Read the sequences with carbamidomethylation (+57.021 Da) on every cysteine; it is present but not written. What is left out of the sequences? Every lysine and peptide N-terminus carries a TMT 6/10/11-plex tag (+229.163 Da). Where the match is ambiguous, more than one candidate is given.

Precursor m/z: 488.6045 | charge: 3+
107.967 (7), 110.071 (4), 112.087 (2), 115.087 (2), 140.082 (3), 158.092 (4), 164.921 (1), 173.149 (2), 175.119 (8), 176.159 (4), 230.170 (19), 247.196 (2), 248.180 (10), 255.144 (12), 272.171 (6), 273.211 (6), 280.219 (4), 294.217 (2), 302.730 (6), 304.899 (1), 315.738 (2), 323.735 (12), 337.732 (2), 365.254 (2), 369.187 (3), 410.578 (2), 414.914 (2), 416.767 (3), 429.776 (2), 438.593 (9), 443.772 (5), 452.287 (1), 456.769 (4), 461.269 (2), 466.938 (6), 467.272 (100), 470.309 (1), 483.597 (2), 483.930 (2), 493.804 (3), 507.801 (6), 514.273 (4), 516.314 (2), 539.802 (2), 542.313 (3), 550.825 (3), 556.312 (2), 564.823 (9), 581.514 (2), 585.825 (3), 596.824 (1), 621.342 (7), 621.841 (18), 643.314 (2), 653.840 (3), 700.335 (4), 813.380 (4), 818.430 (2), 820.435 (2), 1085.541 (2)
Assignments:
175.119	y1 +R
272.171	y2 +P
514.273	y4 +QN
643.314	y5 +E
294.217	b1++ +K
337.732	b2++ +S
539.802	b5++ +M(+15.99)EQ
596.824	b6++ +N
158.092	y1-NH3
255.144	y2-NH3
369.187	y3-NH3
813.380	y7-CH4SO
467.272	precursor-CH4SO+++
112.087	imm R-NH3
230.170	tag ion
Suggested sequence: KSM(+15.99)EQNPR
Probability correct: 90%
Modifications: oxidation on M3
Calculated monoisotopic mass: 1462.7968 Da
Matched intensity: 48%
Organism: Mus musculus
Order not fixed by the main ion series: none

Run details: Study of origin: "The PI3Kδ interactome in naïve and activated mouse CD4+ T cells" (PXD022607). The biological source of the sample is Mus musculus. Conditions of this sample: material: CD4+ T cell blasts; extract: streptavidin affinity purification; mixed: p110δ-AviTag vs control pull-down, unstimulated vs TCR-stimulated. Digestion: trypsin. Fragmentation: HCD; instrument: Q Exactive Plus.